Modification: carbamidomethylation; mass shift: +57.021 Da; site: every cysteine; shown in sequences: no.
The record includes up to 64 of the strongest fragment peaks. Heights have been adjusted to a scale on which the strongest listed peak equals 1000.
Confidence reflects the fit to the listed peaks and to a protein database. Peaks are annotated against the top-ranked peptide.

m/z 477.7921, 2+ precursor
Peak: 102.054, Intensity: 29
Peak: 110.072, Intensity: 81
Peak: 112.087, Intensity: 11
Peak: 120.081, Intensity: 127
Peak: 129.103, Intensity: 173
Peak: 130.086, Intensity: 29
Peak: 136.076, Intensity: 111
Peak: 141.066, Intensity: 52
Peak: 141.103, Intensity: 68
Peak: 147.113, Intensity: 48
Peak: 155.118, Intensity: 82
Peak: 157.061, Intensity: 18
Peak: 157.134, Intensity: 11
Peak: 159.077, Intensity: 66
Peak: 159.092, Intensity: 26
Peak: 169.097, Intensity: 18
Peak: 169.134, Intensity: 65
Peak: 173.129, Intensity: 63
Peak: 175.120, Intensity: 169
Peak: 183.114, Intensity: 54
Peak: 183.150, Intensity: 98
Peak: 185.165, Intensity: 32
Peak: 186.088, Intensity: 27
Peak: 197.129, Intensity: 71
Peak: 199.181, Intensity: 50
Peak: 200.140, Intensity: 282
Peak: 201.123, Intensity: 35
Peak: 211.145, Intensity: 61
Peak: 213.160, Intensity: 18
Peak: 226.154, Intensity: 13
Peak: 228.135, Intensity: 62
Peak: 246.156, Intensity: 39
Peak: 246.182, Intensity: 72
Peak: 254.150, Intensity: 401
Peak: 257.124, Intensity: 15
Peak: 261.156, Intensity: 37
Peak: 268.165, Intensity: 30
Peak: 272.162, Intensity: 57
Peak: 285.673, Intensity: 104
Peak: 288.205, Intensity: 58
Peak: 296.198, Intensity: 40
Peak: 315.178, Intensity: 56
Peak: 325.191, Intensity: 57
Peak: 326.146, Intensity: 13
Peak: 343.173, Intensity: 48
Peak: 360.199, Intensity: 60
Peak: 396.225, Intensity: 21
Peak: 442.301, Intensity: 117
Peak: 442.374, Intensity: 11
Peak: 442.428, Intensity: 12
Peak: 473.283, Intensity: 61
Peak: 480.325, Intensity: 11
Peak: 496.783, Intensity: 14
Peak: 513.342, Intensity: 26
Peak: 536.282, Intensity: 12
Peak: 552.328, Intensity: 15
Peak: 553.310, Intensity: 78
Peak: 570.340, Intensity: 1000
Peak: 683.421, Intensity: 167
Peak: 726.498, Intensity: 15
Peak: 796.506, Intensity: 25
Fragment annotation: Imm-R-NH3 at 112.09, b2-H2O at 141.07, b2 at 159.08, int. SL-CO at 173.13, y1 at 175.12, int. SL-H2O at 183.11, int. LP-CO at 183.15, int. NA at 186.09, int. LN-CO at 200.14, int. SL at 201.12, int. LP at 211.15, int. LN at 228.14, y2 at 246.16, b3-H2O at 254.15, b3 at 272.16, y5++ at 285.67, int. PLN at 325.19, y3-NH3 at 343.17, y3 at 360.20, int. PLNA at 396.23, y4 at 473.28, y5-NH3 at 553.31, y5 at 570.34, y6 at 683.42, y7 at 796.51
Putative peptide: ASLLPLNAR
Confidence: confident, 99%
Mods: none | Elemental formula: C42H75N13O12 | Monoisotopic mass: 953.5658 Da | Precursor mass error: +4.0 ppm | Matched intensity: 66% | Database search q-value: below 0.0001 | Observed mass: 953.570 Da | Residues the ladder does not order: A1-S2

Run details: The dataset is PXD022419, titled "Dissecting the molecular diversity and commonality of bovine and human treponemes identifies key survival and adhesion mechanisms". Recorded for this sample: material: cell pellet. The proteins were cleaved with trypsin. Source instrument: Q Exactive.